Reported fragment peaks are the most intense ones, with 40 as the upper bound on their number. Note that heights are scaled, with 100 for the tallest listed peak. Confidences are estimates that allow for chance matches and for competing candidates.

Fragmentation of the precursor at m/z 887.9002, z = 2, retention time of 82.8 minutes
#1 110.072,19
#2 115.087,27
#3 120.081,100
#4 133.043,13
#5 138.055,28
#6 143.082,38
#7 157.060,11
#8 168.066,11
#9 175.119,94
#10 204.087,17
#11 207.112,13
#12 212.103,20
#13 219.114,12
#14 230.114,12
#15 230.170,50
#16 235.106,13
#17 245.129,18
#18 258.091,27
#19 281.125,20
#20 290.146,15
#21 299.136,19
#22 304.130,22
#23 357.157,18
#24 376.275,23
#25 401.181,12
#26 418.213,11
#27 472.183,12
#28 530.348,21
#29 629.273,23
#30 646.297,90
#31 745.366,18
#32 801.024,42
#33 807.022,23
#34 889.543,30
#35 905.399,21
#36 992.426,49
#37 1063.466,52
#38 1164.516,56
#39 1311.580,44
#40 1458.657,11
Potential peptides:
  AASSFFTASC(cam)VPC(cam)VDR, probability 99%
Mods: carbamidomethylation on C10 and carbamidomethylation on C13
Chemical formula: C75H115N21O25S2
Calculated monoisotopic mass: 1773.7814 Da
Precursor error: +2.5 ppm
Neutral mass: 1773.786 Da
Stretches of unproven order: P12-V14
Interpreted peaks: immonium F (120.08), y1 (175.12), y5 (646.30), y10 (1164.52), y9 (1063.47), y8 (992.43), y11 (1311.58), b2 (143.08), a2 (115.09), internal PC(cam) (258.09), y5-NH3 (629.27), y7 (905.40), b3-H2O (212.10), b4-H2O (299.14), y6 (745.37), internal C(cam)VP (357.16), y2 (290.15), internal SF (235.11), immonium C(cam) (133.04), internal SF-CO (207.11), b3 (230.11), internal PC(cam)VD (472.18), y12 (1458.66)

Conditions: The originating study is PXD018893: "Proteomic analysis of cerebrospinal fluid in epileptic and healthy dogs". Sampled organism(s): Canis lupus familiaris. Conditions of this sample: material: cerebrospinal fluid. Digestion enzyme: trypsin. Data acquired on Q Exactive Plus.